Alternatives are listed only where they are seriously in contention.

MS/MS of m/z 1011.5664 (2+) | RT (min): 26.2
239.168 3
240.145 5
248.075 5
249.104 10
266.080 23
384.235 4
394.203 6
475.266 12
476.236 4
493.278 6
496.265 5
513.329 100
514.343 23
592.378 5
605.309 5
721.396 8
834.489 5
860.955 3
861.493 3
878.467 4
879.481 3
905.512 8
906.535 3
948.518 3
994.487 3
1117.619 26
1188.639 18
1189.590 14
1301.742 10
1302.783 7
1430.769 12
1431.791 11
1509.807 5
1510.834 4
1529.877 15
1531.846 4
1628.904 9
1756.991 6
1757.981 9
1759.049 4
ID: HQKVVEIAPAAHLDPQLR [0.99]
Modified residues: none
Intensity explained: 71%
Bond coverage: 9 of 17
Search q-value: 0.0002
Species: Homo sapiens
Observed mass: 2021.118 Da
Stretches of unproven order: H1-Q2, P9-A11, H12-D14, P15-R18
Matched peaks: [(249.104, "b2-17"), (475.266, "b4-18"), (493.278, "b4"), (513.329, "y4"), (592.378, "b5"), (605.309, "int. PAAHLD"), (721.396, "b6"), (834.489, "b7"), (878.467, "y7"), (879.481, "y7+i"), (905.512, "b8"), (1117.619, "y10"), (1188.639, "y11"), (1301.742, "y12"), (1430.769, "y13"), (1431.791, "y13+i"), (1509.807, "b14"), (1510.834, "b14+i"), (1529.877, "y14"), (1628.904, "y15"), (1756.991, "y16"), (1757.981, "y16+i")]

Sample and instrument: Sample: Homo sapiens. Conditions of this sample: strain: HEK293A; material: cells; genotype: co-transfected NTD-RRP1B and CTD-PP1g split TurboID; treatment: biotin labeling; time: 4 h biotin labeling; extract: streptavidin affinity purification, on-bead digestion. Proteolytic enzyme: trypsin. Instrument: LTQ Orbitrap (fragmentation by HCD).